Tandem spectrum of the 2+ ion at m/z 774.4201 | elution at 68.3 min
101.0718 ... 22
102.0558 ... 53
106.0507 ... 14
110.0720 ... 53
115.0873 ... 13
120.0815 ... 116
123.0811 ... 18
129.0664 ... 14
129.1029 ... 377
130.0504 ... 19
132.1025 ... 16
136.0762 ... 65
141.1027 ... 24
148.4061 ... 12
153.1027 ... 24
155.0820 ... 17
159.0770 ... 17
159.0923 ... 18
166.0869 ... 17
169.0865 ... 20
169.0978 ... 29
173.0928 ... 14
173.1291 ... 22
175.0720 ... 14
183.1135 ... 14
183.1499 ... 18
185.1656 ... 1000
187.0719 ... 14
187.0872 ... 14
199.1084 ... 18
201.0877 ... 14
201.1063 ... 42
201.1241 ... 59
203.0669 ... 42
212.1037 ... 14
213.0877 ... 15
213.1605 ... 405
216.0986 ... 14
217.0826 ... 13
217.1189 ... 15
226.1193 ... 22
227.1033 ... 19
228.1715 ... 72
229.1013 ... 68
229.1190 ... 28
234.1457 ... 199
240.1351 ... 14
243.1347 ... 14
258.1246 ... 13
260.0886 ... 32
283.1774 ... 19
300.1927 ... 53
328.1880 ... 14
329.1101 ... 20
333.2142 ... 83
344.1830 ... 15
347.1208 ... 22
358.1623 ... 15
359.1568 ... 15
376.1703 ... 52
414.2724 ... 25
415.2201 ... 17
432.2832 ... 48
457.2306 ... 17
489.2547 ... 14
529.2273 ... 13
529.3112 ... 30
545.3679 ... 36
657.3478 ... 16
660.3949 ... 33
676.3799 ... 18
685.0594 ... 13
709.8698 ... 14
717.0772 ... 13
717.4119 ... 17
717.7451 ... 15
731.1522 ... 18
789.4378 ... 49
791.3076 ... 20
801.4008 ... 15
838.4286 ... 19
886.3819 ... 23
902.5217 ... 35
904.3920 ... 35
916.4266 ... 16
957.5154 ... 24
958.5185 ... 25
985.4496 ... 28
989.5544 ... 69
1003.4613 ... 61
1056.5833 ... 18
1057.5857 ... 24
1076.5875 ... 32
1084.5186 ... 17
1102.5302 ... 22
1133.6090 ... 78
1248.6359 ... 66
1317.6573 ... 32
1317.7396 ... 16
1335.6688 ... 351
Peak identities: a2 at 185.1656 | b2 at 213.1605 | y13 at 1335.6688 | y2 at 234.1457 | y3 at 333.2142 | y11 at 1133.6090 | internal VK at 228.1715 | y9 at 989.5544 | y12 at 1248.6359 | b10 at 1003.4613 | internal IS at 201.1241 | E immonium at 102.0558 | b3 at 300.1927 | y7 at 789.4378 | y4 at 432.2832 | internal SD at 203.0669 | y5 at 545.3679 | y8 at 902.5217 | y6 at 660.3949 | y10 at 1076.5875 | internal SDG at 260.0886 | y13-H2O at 1317.6573 | internal DL at 229.1190 | b10-H2O at 985.4496 | y4-H2O at 414.2724 | internal IS-CO at 173.1291 | internal SDGS at 347.1208 | internal EDLV at 457.2306 | b4 at 415.2201 | y2-NH3 at 217.1189 | internal LED at 358.1623 | y1 at 106.0507 | internal LE at 243.1347 | internal IS-H2O at 183.1135 | internal DLV at 328.1880 | internal SS at 175.0720
Candidates, best first:
  VISDGSSLEDLVVKS - 99%
Molecular formula: C66H114N16O26
Mass error: +10.7 ppm
Bonds covered: 13 of 14
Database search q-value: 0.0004
Protein: Polyadenylate-binding protein-interacting protein 2 (Paip2, Q9D6V8)
Location: 95-109
Species: Mus musculus
Residues the ladder does not order: V1-I2
Likely interfering peptide: PMFIVNTNVPRASV, 2+, precursor 772.92. Ions: b2 at 229.1013 | b3 at 376.1703 | b4 at 489.2547 | y5 at 529.3112 | y9 at 957.5154 | y10 at 1056.5833

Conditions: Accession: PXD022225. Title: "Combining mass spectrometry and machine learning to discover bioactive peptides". Derived from Mus musculus. Recorded for this sample: material: brain; strain: C57BL/KS; genotype: Lepr db/+; health: lean control; time: age 15 weeks. No protease was added before measurement. Fragmentation method: HCD.